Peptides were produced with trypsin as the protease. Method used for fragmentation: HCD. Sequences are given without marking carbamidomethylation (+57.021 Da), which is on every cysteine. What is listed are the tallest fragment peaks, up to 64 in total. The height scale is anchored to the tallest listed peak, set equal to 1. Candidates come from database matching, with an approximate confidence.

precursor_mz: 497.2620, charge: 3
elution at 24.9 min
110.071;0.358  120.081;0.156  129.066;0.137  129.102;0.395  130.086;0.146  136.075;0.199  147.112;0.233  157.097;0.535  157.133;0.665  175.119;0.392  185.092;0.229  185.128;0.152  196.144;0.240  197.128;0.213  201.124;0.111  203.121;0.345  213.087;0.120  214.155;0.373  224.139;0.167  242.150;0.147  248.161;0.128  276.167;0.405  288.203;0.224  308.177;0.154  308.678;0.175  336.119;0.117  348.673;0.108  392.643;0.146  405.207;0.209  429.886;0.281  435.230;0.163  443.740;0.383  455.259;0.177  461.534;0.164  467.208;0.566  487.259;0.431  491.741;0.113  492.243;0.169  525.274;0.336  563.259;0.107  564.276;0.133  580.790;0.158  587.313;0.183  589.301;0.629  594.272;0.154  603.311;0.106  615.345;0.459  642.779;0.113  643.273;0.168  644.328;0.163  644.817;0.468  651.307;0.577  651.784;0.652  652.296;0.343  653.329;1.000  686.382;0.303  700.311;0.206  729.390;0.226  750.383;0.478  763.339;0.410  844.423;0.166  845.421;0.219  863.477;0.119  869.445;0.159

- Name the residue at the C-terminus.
  It is arginine (R).

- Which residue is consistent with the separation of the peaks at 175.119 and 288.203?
  Difference 113.084, in line with leucine or isoleucine (L/I) (residue mass 113.084).

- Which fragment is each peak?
  175.119 is y1 +R, 288.203 is y2 +L, 443.740 is y7(2+), 525.274 is y8(2+) +Y, 589.301 is y9(2+) +Q, 653.329 is y10(2+) +Q, 185.128 is b2 +AL, 869.445 is y7-17, 435.230 is y7-17(2+), 580.790 is y9-17(2+), 644.328 is y10-18(2+), 644.817 is y10-17(2+), 157.133 is a2, 136.075 is Imm-Y

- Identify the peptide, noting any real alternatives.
  ALQQYPSERELR [99%]

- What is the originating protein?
  Isoform 5 of E3 ubiquitin-protein ligase TRIM9 (TRIM9, Q9C026-5, Homo sapiens), residues 537 to 548 (other genes whose proteins hold it: 1).